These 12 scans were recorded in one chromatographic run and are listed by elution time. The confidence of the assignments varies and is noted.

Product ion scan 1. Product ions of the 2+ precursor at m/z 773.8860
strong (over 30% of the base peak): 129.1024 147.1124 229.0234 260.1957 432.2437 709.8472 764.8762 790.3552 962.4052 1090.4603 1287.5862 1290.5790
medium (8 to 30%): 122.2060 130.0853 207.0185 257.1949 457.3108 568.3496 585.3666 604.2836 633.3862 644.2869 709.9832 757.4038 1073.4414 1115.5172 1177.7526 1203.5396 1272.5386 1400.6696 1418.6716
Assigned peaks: 147.1124 (y1 +K); 260.1957 (y2 +L); 432.2437 (y4 +GD); 604.2836 (y6 +GD); 790.3552 (y8 +GE); 962.4052 (y10 +GD); 1090.4603 (y11 +Q); 1203.5396 (y12 +I); 1290.5790 (y13 +S); 1418.6716 (y14 +K); 709.8472 (y14²⁺); 257.1949 (b2 +KK); 457.3108 (b4 +SI); 585.3666 (b5 +Q); 1115.5172 (b11); 1287.5862 (b13 +GD); 644.2869 (b13²⁺); 1400.6696 (b14 +L); 129.1024 (y1-H2O); 130.0853 (y1-NH3); 1073.4414 (y11-NH3); 568.3496 (b5-NH3); 764.8762 (precursor-H2O²⁺)
Proposed peptide: KKSIQGDGEGDGDLK
Reliability: 99%
Explained intensity: 86%
Organism: Homo sapiens

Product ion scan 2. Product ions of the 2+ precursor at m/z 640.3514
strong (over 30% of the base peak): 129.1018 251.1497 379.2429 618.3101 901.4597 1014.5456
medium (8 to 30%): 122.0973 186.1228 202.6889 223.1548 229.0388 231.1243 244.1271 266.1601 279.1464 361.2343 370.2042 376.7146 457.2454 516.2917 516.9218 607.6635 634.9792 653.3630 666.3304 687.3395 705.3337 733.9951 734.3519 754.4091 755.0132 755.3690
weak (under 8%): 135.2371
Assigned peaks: 618.3101 (y6); 705.3337 (y7 +S); 901.4597 (y9 +PV); 1014.5456 (y10 +L); 266.1601 (b2 +KH); 379.2429 (b3 +L); 687.3395 (y7-H2O); 361.2343 (b3-H2O); 186.1228 (internal GK); 223.1548 (internal HL-CO); 251.1497 (internal HL); 370.2042 (internal PSGK)
Proposed peptide: KHLPVSPSGKTE
Reliability: 90%
Explained intensity: 51%
Organism: Homo sapiens

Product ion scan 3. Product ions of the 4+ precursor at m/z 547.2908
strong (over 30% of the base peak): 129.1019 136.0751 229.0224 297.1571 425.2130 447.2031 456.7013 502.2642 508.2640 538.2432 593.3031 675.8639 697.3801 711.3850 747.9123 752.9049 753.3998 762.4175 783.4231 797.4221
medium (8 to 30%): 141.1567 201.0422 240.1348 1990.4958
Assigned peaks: 425.2130 (y4); 593.3031 (y6 +PA); 297.1571 (y6²⁺); 675.8639 (b14²⁺); 711.3850 (b15²⁺ +A); 797.4221 (b17²⁺ +TA); 752.9049 (b16-H2O²⁺); 753.3998 (b16-NH3²⁺); 240.1348 (internal APA)
Proposed peptide: KLEGGGERRGAPAAATAPAPTAH
Reliability: 60%
Other contenders: something else (40%)

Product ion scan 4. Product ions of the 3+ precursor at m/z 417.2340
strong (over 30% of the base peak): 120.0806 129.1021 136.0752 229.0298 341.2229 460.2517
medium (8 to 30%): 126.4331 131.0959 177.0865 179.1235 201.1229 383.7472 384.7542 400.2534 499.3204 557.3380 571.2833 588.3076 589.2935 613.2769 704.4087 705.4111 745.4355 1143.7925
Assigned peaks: 460.2517 (y4); 588.3076 (y5 +Q); 400.2534 (b4); 499.3204 (b5 +V); 571.2833 (y5-NH3); 136.0752 (Y immonium)
Proposed peptide: KATVVYQGERV
Reliability: 90%
Explained intensity: 35%
Organism: Homo sapiens

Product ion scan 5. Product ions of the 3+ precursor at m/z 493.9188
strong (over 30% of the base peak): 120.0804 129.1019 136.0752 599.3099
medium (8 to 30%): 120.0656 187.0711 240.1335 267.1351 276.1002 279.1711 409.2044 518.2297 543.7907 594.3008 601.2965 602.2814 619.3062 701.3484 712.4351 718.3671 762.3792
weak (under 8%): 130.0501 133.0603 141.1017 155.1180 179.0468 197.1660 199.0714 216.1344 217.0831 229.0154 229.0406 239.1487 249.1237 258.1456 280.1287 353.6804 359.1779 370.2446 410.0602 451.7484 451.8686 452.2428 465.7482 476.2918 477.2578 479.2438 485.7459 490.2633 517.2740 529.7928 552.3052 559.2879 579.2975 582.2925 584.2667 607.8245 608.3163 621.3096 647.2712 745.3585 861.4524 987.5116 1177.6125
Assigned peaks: 490.2633 (y5); 619.3062 (y6 +E); 718.3671 (y7 +V); 370.2446 (b3 +KQI); 599.3099 (b5 +ND); 762.3792 (b6 +Y); 861.4524 (b7 +V); 187.0711 (y2-NH3); 601.2965 (y6-H2O); 602.2814 (y6-NH3); 701.3484 (y7-NH3); 239.1487 (b2-H2O); 240.1335 (b2-NH3); 120.0804 (b2-H2O²⁺); 582.2925 (b5-NH3); 745.3585 (b6-NH3); 579.2975 (b10-H2O²⁺); 258.1456 (internal EK); 136.0752 (Y immonium)
Proposed peptide: KQINDYVEKGTQG
Reliability: 90%
Explained intensity: 51%
Organism: Homo sapiens

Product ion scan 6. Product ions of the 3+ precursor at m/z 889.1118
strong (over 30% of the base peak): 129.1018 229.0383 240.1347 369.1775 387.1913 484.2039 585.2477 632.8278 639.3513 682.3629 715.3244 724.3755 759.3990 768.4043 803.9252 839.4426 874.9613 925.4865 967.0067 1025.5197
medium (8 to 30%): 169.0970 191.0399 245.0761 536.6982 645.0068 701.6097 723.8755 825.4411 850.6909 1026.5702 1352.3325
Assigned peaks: 715.3244 (y8); 387.1913 (b3 +KEE); 1025.5197 (b9); 632.8278 (b12²⁺ +PAA); 682.3629 (b13²⁺ +V); 768.4043 (b15²⁺ +TA); 803.9252 (b16²⁺ +A); 839.4426 (b17²⁺ +A); 874.9613 (b18²⁺ +A); 925.4865 (b19²⁺ +T); 240.1347 (b2-H2O); 369.1775 (b3-H2O); 723.8755 (b14-H2O²⁺); 724.3755 (b14-NH3²⁺); 759.3990 (b15-H2O²⁺); 967.0067 (b20-H2O²⁺); 169.0970 (internal PA); 245.0761 (internal ED); 484.2039 (internal PAAED)
Proposed peptide: KEEPKQADVPAAVTAAAATTPAAEDAAA
Reliability: 90%
Explained intensity: 66%
Organism: Homo sapiens

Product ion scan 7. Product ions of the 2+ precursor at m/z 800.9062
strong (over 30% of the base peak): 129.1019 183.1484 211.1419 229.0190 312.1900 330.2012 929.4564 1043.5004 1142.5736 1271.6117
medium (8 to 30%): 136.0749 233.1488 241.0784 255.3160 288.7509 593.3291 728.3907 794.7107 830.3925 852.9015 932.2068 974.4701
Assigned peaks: 233.1488 (y2 +LT); 330.2012 (y3 +P); 830.3925 (b7); 929.4564 (b8 +V); 1043.5004 (b9 +N); 1142.5736 (b10 +V); 1271.6117 (b11 +E); 312.1900 (y3-H2O); 183.1484 (internal PL-CO); 211.1419 (internal PL)
Proposed peptide: KDQLDETVNVEPLT
Reliability: 90%
Explained intensity: 63%
Organism: Homo sapiens

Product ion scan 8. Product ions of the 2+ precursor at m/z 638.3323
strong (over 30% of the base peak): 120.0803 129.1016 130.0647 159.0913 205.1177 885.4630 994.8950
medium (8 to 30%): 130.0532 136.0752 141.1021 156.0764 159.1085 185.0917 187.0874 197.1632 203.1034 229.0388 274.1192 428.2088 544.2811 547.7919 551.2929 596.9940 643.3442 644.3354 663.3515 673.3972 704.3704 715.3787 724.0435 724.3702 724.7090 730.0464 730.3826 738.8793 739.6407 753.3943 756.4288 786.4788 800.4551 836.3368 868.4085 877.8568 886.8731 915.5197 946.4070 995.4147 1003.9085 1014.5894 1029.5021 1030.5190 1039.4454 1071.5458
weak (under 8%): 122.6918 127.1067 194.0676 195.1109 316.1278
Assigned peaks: 205.1177 (y2 +SV); 704.3704 (y6); 643.3442 (b6); 756.4288 (b7 +I); 885.4630 (b8 +E); 1071.5458 (b9 +W); 159.0913 (W immonium)
Proposed peptide: KSLENAIEWSV
Reliability: 99%
Explained intensity: 21%
Organism: Homo sapiens

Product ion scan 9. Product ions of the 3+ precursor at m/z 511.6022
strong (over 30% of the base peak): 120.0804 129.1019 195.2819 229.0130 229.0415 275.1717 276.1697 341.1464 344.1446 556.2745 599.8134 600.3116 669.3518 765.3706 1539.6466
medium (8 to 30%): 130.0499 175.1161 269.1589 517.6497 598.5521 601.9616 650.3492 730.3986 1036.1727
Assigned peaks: 275.1717 (y3 +KGA); 650.3492 (y6 +DLF); 765.3706 (y7 +D); 556.2745 (b5); 669.3518 (b6 +L); 341.1464 (internal PNE); 344.1446 (internal DDL); 120.0804 (F immonium)
Proposed peptide: KSPNELVDDLFKGA
Reliability: 90%
Explained intensity: 41%
Organism: Homo sapiens

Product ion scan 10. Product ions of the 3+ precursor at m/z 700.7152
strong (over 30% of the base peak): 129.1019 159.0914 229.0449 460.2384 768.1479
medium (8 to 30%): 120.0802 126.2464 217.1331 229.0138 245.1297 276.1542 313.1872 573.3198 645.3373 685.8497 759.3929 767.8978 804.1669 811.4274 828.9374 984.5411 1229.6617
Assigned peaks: 276.1542 (y2 +KE); 460.2384 (y4 +PS); 573.3198 (y5 +I); 759.3929 (y6 +W); 984.5411 (b9); 685.8497 (y12-H2O²⁺); 217.1331 (internal PF-CO); 245.1297 (internal PF); 313.1872 (internal PSK); 120.0802 (F immonium); 159.0914 (W immonium)
Proposed peptide: KLVIEEQSGPFIWIPSKE
Reliability: 90%
Explained intensity: 51%
Organism: Homo sapiens

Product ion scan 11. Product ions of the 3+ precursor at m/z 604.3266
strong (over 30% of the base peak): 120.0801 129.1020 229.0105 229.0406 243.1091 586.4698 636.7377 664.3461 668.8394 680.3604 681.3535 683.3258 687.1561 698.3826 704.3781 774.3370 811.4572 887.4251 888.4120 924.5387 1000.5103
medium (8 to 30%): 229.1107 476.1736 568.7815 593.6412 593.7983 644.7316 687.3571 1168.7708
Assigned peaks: 243.1091 (y2 +HS); 698.3826 (y6); 811.4572 (y7 +L); 924.5387 (y8 +I); 774.3370 (b6); 887.4251 (b7 +L); 1000.5103 (b8 +I); 680.3604 (y6-H2O); 681.3535 (y6-NH3); 120.0801 (b2-H2O²⁺)
Proposed peptide: KQLEDC[Carbamidomethyl]LILQTLLHS
Reliability: 90%
Explained intensity: 41%
Organism: Homo sapiens

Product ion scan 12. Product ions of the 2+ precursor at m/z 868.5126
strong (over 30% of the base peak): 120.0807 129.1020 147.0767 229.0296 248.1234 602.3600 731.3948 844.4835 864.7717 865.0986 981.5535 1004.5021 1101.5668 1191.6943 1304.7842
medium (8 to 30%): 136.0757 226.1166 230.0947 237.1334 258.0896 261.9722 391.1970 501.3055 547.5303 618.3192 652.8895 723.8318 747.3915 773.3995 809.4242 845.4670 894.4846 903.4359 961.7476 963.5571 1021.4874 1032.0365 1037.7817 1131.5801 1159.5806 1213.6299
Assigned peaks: 147.0767 (y1 +Q); 248.1234 (y2 +T); 981.5535 (b9); 1191.6943 (b11 +PL); 1304.7842 (b12 +I); 652.8895 (b12²⁺); 963.5571 (b9-H2O)
Proposed peptide: KGLLPEELTPLILATQ
Reliability: 90%
Explained intensity: 21%
Organism: Homo sapiens

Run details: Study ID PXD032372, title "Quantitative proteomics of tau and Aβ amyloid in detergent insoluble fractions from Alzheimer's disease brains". Species of origin: Homo sapiens. Sarkosyl-insoluble pellets from frontal cortex of Alzheimer's disease brains were analysed by quantitative proteomics to measure amyloid-beta and tau peptides and their modifications. All runs are from AD brains; there is no control group. Recorded for this sample: material: frontal cortex; clinical group: Alzheimer's disease. Cleaved with Lys-N. These are HCD spectra acquired on Orbitrap Eclipse.